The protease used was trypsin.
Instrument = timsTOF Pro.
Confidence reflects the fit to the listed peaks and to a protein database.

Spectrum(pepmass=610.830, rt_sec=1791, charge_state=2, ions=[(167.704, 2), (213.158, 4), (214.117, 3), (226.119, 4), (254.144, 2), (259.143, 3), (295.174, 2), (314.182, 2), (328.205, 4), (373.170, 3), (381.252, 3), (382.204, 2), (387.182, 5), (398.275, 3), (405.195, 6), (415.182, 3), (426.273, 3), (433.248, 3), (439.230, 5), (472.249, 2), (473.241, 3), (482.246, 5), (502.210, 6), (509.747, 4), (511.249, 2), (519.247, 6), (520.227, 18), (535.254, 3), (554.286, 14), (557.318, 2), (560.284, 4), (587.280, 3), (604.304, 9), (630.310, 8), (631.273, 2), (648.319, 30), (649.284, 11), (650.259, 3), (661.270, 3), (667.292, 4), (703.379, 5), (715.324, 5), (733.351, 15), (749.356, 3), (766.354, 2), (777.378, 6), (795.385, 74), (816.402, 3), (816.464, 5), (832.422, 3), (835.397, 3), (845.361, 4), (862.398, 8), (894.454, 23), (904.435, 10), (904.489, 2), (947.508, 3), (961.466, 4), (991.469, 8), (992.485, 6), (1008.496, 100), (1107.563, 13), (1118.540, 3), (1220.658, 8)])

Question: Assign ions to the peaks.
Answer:
213.158 b2
214.117 internal VN
373.170 internal KDE
387.182 y3-H2O
398.275 a4
405.195 y3
426.273 b4
502.210 y4-H2O
520.227 y4
554.286 y9++
630.310 y5-H2O
648.319 y5
777.378 y6-H2O
795.385 y6
816.464 b7
894.454 y7
991.469 y8-NH3
1008.496 y8
1107.563 y9

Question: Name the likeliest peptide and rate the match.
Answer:
#1 LVNVFKDEEK	0.99

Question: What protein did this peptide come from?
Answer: C1GALT1-specific chaperone 1 (GSONMT00035420001, A0A060XA83, Oncorhynchus mykiss), residues 196 to 205 (other genes whose proteins hold it: 1).

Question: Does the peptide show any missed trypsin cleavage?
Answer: Cleavage did not occur after K6; the total is 1.

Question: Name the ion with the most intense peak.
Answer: The ion y8 gives the peak at m/z 1008.496; it corresponds to the last 8 residues (NVFKDEEK), charge 1+.